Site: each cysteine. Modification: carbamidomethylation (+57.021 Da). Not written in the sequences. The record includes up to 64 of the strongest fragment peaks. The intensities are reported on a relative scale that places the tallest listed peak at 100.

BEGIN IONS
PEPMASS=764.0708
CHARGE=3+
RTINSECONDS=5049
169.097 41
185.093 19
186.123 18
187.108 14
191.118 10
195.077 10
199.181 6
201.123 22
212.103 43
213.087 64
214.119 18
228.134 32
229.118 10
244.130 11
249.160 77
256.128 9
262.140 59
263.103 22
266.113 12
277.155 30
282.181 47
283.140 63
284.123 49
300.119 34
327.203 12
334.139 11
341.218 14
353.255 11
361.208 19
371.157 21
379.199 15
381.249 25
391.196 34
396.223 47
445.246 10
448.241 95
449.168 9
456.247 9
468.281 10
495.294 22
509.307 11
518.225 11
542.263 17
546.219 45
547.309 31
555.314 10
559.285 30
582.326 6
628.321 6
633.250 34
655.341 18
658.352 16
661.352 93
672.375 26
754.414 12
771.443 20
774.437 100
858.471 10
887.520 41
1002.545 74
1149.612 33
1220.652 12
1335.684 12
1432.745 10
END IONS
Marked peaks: 262.140 (y2) | 361.208 (y3) | 448.241 (y4) | 547.309 (y5) | 661.352 (y6) | 774.437 (y7) | 887.520 (y8) | 1002.545 (y9) | 1149.612 (y10) | 1220.652 (y11) | 1335.684 (y12) | 1432.745 (y13) | 277.155 (b2) | 391.196 (b3) | 559.285 (b5) | 672.375 (b6) | 771.443 (b7) | 858.471 (b8) | 244.130 (y2-H2O) | 542.263 (b5-NH3) | 655.341 (b6-NH3) | 754.414 (b7-NH3) | 249.160 (a2) | 169.097 (int(PA)) | 185.093 (int(SP)) | 186.123 (int(NV-CO)) | 187.108 (int(VS)) | 201.123 (int(DI-CO)) | 212.103 (int(NP)) | 213.087 (int(PD)) | 214.119 (int(NV)) | 228.134 (int(IN)) | 229.118 (int(DI)) | 263.103 (int(FD)) | 282.181 (int(PAI)) | 283.140 (int(NPA)) | 284.123 (int(PDA)) | 300.119 (int(SPD)) | 327.203 (int(INV)) | 334.139 (int(DAF)) | 341.218 (int(IIN)) | 371.157 (int(SPDA)) | 381.249 (int(PAIV)) | 396.223 (int(INPA)) | 449.168 (int(DAFD)) | 456.247 (int(DIIN)) | 468.281 (int(PAIVS)) | 546.219 (int(PDAFD))
Assignment: YINPAIVSPDAFDIINVSVDK (prob. 99%)
Mods: none; Error: +0.6 ppm; Bond coverage: 17 of 20; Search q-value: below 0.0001; From protein: Ras GTPase-activating-like protein IQGAP1 (DPMN_106592, A0A9D4K591); Position in protein: 1317-1337; Taxon: Dreissena polymorpha; Measured neutral mass: 2289.191 Da

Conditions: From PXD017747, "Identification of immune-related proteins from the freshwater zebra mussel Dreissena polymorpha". organism=Dreissena polymorpha. Proteolytic enzyme: trypsin. The instrument was Q Exactive HF.